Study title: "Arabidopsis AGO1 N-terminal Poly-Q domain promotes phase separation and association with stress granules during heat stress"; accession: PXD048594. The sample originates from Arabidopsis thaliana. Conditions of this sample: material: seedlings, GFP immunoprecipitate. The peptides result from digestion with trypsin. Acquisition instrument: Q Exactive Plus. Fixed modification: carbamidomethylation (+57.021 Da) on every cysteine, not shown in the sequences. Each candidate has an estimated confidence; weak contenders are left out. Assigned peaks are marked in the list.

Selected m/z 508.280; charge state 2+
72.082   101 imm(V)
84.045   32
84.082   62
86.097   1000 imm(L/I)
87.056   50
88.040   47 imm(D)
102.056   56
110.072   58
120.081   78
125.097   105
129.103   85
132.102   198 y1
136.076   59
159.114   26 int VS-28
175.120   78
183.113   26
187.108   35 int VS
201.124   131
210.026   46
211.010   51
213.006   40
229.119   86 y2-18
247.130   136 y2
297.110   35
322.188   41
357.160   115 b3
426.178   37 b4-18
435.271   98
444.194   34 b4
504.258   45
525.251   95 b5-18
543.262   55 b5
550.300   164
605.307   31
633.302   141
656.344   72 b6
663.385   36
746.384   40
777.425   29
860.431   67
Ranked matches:
1. CPVSVLLDI - confident, 99%
PTMs: only the fixed ones
Theoretical neutral mass: 1014.5420 Da
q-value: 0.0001
Precursor neutral mass: 1014.545 Da
Another precursor seems to contribute: ARFEELNIDLFR (3+, m/z 508.27): y1 at 175.12; y2 at 322.19; y3 at 435.27; b4 at 504.26; y4 at 550.30; b5 at 633.30; y5 at 663.39; b6 at 746.38; y6 at 777.43; b7 at 860.43